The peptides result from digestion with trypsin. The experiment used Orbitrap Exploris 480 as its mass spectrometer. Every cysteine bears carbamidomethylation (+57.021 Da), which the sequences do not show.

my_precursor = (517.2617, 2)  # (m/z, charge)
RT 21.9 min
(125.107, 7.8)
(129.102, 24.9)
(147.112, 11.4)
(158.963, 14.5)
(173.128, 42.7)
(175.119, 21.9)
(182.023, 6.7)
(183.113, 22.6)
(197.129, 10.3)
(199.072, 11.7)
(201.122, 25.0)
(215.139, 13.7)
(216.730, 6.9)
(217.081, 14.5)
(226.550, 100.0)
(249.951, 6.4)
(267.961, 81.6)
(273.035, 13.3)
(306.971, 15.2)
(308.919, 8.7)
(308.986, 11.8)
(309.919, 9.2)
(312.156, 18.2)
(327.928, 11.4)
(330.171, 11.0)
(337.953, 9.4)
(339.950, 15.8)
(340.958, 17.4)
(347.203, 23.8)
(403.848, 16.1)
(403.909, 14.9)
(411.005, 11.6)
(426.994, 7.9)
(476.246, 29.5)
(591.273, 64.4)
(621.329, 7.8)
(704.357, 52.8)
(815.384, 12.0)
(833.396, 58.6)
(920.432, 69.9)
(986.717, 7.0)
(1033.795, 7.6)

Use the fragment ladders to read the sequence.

The 2+ precursor at m/z 517.2617 corresponds to a neutral mass of 1032.509 Da.

Start at 19.018 (water plus a proton) and follow the y series from the C-terminus:
y1 175.119: +156.101 = R
y3 347.203: +172.084 = perhaps A + T (order unknown)
y4 476.246: +129.043 = E
y5 591.273: +115.027 = D
y6 704.357: +113.084 = L/I
y7 833.396: +129.039 = E
y8 920.432: +87.036 = S
Interval from the last y ion to the full peptide (MH+): 113.08 = L/I

Reading, N- to C-terminus: LSELDE(172.084 Da)R (unresolved stretches are given as masses). Read L as L or I.

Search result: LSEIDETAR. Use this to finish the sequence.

- TA: calculated 172.085, observed 172.084
The whole peptide comes to 1032.509 Da, against 1032.509 measured.

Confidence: 99%
Marked peaks:
ion	m/z
a2	173.13
y1	175.12
b2-18	183.11
internal SE-18	199.07
b2	201.12
internal SE	217.08
b3-18	312.16
y3	347.20
y4	476.25
y5	591.27
y6	704.36
y7-18	815.38
y7	833.40
y8	920.43